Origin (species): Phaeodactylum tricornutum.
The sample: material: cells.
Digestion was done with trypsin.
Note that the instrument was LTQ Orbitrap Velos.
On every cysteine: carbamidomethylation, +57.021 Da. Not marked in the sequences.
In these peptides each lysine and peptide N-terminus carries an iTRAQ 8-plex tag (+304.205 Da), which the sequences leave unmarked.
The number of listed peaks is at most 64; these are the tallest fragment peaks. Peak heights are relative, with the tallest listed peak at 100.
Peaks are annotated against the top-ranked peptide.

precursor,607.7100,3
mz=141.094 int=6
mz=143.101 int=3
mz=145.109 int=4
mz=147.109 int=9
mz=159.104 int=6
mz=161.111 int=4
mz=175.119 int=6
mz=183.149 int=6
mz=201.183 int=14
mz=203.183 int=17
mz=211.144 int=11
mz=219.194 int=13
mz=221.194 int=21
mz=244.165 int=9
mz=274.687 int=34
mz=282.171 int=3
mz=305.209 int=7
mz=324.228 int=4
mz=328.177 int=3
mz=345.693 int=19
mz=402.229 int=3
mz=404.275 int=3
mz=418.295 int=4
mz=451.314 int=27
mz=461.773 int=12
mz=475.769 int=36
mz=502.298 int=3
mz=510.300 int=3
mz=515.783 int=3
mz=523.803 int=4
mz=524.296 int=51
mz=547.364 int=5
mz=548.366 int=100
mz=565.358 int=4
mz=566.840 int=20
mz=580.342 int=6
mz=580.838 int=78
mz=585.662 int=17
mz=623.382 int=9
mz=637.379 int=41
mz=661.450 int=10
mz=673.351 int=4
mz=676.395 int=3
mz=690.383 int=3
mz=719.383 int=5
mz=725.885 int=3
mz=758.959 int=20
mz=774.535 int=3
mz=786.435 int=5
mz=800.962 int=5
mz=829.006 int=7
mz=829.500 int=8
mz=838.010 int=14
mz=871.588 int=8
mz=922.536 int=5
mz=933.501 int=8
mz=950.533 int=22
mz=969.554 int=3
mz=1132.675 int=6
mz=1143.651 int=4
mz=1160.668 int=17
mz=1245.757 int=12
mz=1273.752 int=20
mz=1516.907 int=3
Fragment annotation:
183.149 int. PL-CO
211.144 int. PL
274.687 y2++
305.209 tag ion
324.228 int. PLL
345.693 b4++
451.314 y1
475.769 b6++
515.783 b7-NH3++
524.296 b7++
547.364 a3
548.366 y2
580.838 b8++
637.379 b9++
661.450 y3
673.351 b4-NH3
690.383 b4
774.535 y4
786.435 b5-NH3
871.588 y5
922.536 a6
933.501 b6-NH3
950.533 b6
1132.675 a8
1143.651 b8-NH3
1160.668 b8
1245.757 a9
1273.752 b9
Proposed peptide: GGRDLFPLLPK (0.99)
PTMs: only the fixed ones | Molecular formula: C71[13C]14H141N21[15N]2O20 | Calculated monoisotopic mass: 1820.1134 Da | Precursor error: -2.8 ppm | Matched intensity: 66% | Backbone bonds with an ion: 6 of 10 | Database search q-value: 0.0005 | Neutral mass: 1820.108 Da | Stretches of unproven order: G1-D4, L5-F6